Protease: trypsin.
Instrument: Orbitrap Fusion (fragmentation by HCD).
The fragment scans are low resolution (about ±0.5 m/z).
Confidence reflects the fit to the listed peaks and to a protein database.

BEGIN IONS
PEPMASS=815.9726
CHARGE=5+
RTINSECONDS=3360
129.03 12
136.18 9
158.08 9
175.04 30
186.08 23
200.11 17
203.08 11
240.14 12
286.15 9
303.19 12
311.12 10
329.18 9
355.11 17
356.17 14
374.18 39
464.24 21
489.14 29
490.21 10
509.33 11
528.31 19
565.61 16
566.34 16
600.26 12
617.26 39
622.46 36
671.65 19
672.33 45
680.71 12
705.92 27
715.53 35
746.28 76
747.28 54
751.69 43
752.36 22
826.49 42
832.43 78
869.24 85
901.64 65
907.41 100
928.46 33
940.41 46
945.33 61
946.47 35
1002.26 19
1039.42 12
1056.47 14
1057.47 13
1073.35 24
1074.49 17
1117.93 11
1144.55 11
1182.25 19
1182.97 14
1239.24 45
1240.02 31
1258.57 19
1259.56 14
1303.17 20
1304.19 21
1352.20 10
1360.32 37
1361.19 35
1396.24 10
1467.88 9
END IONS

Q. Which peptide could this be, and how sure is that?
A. SDTSGHFERLLVSMCQGNRDENQNVNAQQAEQDAQR
Reliability: 0.99

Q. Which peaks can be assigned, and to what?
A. 869.24 b23 3+, 832.43 b15 2+, 746.28 y6, 945.33 y8, 940.41 b25 3+, 1239.24 b22 2+, 672.33 b12 2+, 826.49 b22 3+, 374.18 y3, 617.26 y5, 1360.32 b24 2+, 622.46 b11 2+, 946.47 y8 iso1, 715.53 b13 2+, 175.04 y1, 489.14 y4, 1073.35 y9, 1303.17 b23 2+, 1258.57 y11 or y22 2+, 1182.25 b21 2+, 1074.49 y9 iso1, 565.61 b10 2+, 1056.47 y9-NH3, 600.26 y5-NH3, 303.19 y2, 1117.93 b20 2+, 509.33 b9 2+, 203.08 b2, 1144.55 y10, 490.21 y4 iso1, 286.15 y2-NH3 or b3-H2O

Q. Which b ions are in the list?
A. b2, b9, b10, b11, b12, b13, b15, b20, b21, b22, b23, b24 and b25.